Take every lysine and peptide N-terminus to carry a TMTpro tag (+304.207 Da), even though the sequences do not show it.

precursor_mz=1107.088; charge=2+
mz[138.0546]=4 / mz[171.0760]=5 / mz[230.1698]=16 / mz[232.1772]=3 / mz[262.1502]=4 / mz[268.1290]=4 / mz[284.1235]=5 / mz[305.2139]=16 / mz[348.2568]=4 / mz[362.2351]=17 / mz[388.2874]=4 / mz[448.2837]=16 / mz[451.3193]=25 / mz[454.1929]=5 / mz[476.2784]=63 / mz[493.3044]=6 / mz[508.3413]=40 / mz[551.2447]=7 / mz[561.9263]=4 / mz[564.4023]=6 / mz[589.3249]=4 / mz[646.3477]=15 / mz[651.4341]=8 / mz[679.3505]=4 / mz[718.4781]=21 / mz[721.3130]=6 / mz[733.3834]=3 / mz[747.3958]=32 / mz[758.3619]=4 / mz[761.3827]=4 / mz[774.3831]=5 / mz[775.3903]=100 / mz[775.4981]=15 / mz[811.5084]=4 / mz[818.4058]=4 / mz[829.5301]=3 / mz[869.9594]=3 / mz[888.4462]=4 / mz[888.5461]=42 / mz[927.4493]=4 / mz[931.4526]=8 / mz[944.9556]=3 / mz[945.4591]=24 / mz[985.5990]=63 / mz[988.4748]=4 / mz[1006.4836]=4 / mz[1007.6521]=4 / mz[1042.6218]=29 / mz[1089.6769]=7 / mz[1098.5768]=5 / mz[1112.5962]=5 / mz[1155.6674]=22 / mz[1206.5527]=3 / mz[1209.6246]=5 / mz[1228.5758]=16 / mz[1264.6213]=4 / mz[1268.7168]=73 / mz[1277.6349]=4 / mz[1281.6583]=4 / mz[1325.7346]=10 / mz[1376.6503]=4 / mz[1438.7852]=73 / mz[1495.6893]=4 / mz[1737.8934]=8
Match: GNP[Oxidation]GEP[Oxidation]GP[Oxidation]P[Oxidation]GPP[Oxidation]GPIGK
Probability correct: 90%
Modifications: oxidation on P3, oxidation on P6, oxidation on P8, oxidation on P9 and oxidation on P12
Elemental formula: C84[13C]14H155N21[15N]4O32
Bonds covered: 15 of 16
Source protein: Collagen alpha-3(IV) chain (Col4a3, Q9QZS0)
Taxon: Mus musculus
Order not fixed by the main ion series: P14-I15
Marked peaks: 451.3193: y1; 508.3413: y2; 718.4781: y4; 775.4981: y5; 888.5461: y6; 985.5990: y7; 1042.6218: y8; 1155.6674: y9; 1268.7168: y10; 1325.7346: y11; 1438.7852: y12; 1737.8934: y15; 362.2351: b1; 476.2784: b2; 589.3249: b3; 646.3477: b4; 775.3903: b5; 945.4591: b7; 1228.5758: b10; 1495.6893: b13; 758.3619: b5-17; 927.4493: b7-18; 448.2837: a2; 747.3958: a5; 1098.5768: p-17^2+; 171.0760: int. P[Oxidation]G; 268.1290: int. P[Oxidation]GP; 284.1235: int. P[Oxidation]GP[Oxidation]; 454.1929: int. P[Oxidation]GP[Oxidation]P[Oxidation]G; 551.2447: int. P[Oxidation]GP[Oxidation]P[Oxidation]GP; 305.2139: tag ion

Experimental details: Biological source: Mus musculus. Recorded for this sample: strain: C57BL/6J; genotype: wild type; mixed in run: ages 6, 15, 24 and 30 months. Protease used: trypsin. Data acquired on Orbitrap Fusion Lumos.